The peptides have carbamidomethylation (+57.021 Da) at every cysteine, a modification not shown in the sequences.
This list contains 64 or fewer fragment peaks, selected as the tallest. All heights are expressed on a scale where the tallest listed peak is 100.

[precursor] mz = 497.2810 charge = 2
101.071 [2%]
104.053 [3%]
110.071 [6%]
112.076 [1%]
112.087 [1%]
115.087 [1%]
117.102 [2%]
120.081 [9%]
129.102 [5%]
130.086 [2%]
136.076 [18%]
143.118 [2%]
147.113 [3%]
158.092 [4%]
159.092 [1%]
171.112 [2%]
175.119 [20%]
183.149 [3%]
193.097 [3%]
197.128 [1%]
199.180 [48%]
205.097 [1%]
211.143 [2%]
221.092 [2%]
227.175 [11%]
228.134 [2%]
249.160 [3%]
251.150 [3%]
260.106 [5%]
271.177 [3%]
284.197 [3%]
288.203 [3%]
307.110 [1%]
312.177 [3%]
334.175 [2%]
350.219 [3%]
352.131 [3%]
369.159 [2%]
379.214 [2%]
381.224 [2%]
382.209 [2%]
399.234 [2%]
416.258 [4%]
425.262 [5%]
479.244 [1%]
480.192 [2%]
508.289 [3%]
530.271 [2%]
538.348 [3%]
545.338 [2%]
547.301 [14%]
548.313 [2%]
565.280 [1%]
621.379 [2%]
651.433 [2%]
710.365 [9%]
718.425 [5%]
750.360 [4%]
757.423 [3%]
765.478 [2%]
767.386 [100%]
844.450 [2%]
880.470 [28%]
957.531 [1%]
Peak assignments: 101.071 -> immonium Q, 104.053 -> immonium M, 112.087 -> immonium R-NH3, 136.076 -> immonium Y, 143.118 -> int. LG-CO, 158.092 -> y1-NH3, 171.112 -> int. LG, 175.119 -> y1, 193.097 -> int. GY-CO, 199.180 -> a2, 221.092 -> int. GY, 227.175 -> b2, 260.106 -> int. MQ, 271.177 -> y2-NH3, 284.197 -> b3, 288.203 -> y2, 334.175 -> int. LGY, 352.131 -> int. GYM, 399.234 -> y3-NH3, 416.258 -> y3, 480.192 -> int. GYMQ, 530.271 -> y4-NH3, 547.301 -> y4, 710.365 -> y5, 750.360 -> y6-NH3, 767.386 -> y6, 880.470 -> y7
Putative IDs:
#1 ILGYMQLR (0.99)
Formula: C45H76N12O11S; Calculated mass: 992.5477 Da; Precursor error: -0.3 ppm; Share of listed intensity explained: 76%; Bond coverage: 7 of 7; Protein match: NADH-ubiquinone oxidoreductase chain 1 (MT-ND1, P03886); Position in protein: 27-34; Species: Homo sapiens; Residues the ladder does not order: none

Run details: Organism(s): Homo sapiens. Sample conditions: strain: VCaP; material: prostate cancer cell line. The digest was prepared with trypsin. Spectra from Q Exactive Plus, fragmentation method HCD.